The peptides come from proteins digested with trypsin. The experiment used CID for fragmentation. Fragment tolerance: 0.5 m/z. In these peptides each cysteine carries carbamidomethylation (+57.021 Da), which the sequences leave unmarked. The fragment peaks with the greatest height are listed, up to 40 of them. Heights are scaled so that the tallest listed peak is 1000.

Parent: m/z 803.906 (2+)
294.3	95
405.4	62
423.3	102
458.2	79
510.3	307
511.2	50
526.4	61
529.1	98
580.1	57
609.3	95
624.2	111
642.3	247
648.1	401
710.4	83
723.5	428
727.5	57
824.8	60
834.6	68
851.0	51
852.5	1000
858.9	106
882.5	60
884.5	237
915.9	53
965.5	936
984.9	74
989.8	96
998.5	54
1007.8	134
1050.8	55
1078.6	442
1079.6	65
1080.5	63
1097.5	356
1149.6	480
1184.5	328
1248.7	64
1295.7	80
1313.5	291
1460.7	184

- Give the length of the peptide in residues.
  15 residues.

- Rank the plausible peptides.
  GGDEVALLENVSEFK (99%)

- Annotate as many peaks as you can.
  294.3 y2, 405.4 y3-H2O, 423.3 y3, 458.2 b5, 510.3 y4, 529.1 b6, 609.3 y5, 624.2 b7-H2O, 642.3 b7, 723.5 y6, 727.5 a8, 852.5 y7, 884.5 b9, 965.5 y8, 998.5 b10, 1078.6 y9, 1097.5 b11, 1149.6 y10, 1184.5 b12, 1248.7 y11, 1295.7 b13-H2O, 1313.5 b13, 1460.7 b14